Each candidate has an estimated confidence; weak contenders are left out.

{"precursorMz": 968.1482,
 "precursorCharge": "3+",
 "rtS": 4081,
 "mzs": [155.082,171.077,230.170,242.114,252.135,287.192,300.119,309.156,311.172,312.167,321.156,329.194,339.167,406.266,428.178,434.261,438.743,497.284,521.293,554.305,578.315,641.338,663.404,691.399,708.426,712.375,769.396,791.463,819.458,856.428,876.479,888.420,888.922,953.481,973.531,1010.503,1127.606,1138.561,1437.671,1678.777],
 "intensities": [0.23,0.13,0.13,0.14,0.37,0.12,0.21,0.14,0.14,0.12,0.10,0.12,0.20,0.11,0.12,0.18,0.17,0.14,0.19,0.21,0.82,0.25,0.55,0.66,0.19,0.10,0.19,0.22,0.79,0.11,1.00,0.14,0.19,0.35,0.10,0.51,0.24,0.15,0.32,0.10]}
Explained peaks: 155.082 [GP internal]; 171.077 [P[+15.9949]G internal]; 230.170 [cleaved tag]; 242.114 [PGS internal]; 252.135 [GPP internal]; 287.192 [b1]; 300.119 [P[+15.9949]GE internal]; 309.156 [GPPG internal]; 312.167 [y3-NH3]; 329.194 [y3]; 339.167 [PPGS internal]; 406.266 [a2]; 428.178 [P[+15.9949]GEQ internal]; 434.261 [b2]; 497.284 [y5]; 521.293 [b3]; 554.305 [y6]; 578.315 [b4]; 641.338 [y7]; 663.404 [a5]; 691.399 [b5]; 712.375 [y8]; 769.396 [y9]; 791.463 [a6]; 819.458 [b6]; 856.428 [y10]; 876.479 [b7]; 888.420 [y20++]; 888.922 [y20++ isotope]; 953.481 [y11]; 973.531 [b8]; 1010.503 [y12]; 1127.606 [b10]; 1138.561 [y13]; 1437.671 [y16]; 1678.777 [y19]
ID: [+229.1629]-GFSGLQGPPGPPGSP[+15.9949]GEQGPSGASGPAGPR (65%); alternatively [+229.1629]-GFSGLQGPPGPP[+15.9949]GSPGEQGPSGASGPAGPR (10%)
Measured neutral mass: 2901.423 Da

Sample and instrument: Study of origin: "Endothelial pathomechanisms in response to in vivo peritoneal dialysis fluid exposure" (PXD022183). The sample was obtained from Homo sapiens. The protease used was trypsin. Fragmentation was carried out by HCD, with Q Exactive as the instrument.